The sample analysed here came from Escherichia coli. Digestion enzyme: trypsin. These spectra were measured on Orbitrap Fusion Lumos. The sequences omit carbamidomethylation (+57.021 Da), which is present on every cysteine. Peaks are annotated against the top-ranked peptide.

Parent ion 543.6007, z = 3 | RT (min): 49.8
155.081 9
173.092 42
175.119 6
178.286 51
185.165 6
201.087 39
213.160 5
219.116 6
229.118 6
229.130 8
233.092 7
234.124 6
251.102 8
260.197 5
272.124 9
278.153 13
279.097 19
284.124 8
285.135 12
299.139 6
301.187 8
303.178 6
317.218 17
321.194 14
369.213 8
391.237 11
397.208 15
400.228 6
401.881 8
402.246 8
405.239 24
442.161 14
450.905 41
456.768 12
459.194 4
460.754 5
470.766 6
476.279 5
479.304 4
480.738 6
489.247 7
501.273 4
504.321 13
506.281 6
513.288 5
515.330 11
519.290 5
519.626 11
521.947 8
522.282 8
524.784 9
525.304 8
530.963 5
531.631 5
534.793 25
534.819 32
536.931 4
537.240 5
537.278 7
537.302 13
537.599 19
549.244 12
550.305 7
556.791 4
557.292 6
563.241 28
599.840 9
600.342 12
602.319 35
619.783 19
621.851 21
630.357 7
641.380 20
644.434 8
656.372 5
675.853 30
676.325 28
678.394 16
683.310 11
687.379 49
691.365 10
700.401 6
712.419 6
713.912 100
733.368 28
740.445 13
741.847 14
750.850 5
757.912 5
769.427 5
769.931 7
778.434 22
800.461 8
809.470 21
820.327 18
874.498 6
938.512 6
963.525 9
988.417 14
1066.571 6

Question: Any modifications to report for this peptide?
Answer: No reportable modification.

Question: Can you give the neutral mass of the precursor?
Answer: Neutral mass = 3 × (m/z − 1.00728) = 1627.780 Da.

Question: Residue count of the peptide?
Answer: A total of 13 residues.

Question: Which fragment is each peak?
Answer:
  251.102 a2
  278.153 y2
  279.097 b2
  321.194 y5^2+
  391.237 y3
  401.881 y10^3+
  405.239 y7^2+
  450.905 y11^3+
  459.194 b7^2+
  460.754 y8-H2O^2+
  489.247 y12^3+
  504.321 y4
  524.784 y9-H2O^2+
  537.599 prec-H2O^3+
  563.241 b9^2+
  602.319 y10^2+
  619.783 b10^2+
  641.380 y5
  675.853 y11^2+
  676.325 b11^2+
  712.419 y6
  733.368 y12^2+
  741.847 b12^2+
  809.470 y7
  820.327 b6
  938.512 y8
  988.417 b8
  1066.571 y9

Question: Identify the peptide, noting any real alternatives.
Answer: YDFHQEPAHILMK, 99%